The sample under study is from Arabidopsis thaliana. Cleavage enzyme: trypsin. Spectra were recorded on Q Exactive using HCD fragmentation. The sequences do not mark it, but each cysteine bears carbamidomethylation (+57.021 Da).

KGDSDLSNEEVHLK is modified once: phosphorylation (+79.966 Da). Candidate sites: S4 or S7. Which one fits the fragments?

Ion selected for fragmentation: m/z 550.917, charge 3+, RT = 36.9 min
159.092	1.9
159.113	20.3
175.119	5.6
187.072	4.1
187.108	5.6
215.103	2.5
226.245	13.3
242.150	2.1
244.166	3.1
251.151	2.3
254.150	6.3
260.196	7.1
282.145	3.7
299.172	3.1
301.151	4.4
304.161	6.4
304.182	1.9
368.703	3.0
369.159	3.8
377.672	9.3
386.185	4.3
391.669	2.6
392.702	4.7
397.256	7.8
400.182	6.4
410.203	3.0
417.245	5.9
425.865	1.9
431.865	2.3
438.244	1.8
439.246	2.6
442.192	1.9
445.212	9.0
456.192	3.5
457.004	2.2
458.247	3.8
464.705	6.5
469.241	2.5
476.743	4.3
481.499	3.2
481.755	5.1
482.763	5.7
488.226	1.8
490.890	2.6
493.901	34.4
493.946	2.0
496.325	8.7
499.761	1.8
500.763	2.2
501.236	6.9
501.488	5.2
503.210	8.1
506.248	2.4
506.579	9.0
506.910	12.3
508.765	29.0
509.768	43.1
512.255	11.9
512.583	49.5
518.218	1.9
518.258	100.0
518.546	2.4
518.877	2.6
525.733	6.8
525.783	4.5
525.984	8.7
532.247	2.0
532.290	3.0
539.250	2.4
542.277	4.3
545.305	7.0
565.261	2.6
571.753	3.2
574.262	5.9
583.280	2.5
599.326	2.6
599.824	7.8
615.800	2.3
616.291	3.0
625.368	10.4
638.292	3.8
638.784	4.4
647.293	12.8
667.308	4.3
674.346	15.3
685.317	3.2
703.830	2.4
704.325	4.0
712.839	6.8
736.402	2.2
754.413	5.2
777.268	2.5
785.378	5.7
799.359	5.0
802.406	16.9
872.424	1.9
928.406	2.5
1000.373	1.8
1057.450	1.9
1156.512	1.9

Evidence: b_5+ at 503.210 and b_6+ at 616.291. Fits S7. Does not fit S4. Modification site S7, peptide KGDSDLS[+79.9663]NEEVHLK.

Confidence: 0.99
Peak annotations: 260.20 = y_2+, 397.26 = y_3+, 496.33 = y_4+, 625.37 = y_5+, 754.41 = y_6+, 301.15 = b_3+, 503.21 = b_5+, 616.29 = b_6+, 304.18 = y_5-H2O++, 736.40 = y_6-H2O+, 368.70 = y_6-H2O++, 469.24 = y_8-H3PO4++, 525.78 = y_9-H3PO4++, 712.84 = y_13-H3PO4++, 685.32 = b_7-H3PO4+, 799.36 = b_8-H3PO4+, 400.18 = b_8-H3PO4++, 928.41 = b_9-H3PO4+, 464.71 = b_9-H3PO4++, 1057.45 = b_10-H3PO4+, 1156.51 = b_11-H3PO4+, 647.29 = b_12-H3PO4++, 703.83 = b_13-H3PO4++, 518.26 = parent-H3PO4+++
Probably mixed in: EGIQEQLER (2+), giving 175.12 = y_1+, 187.07 = b_2+, 304.16 = y_2+, 417.25 = y_3+, 545.31 = y_4+, 674.35 = y_5+, 802.41 = y_6+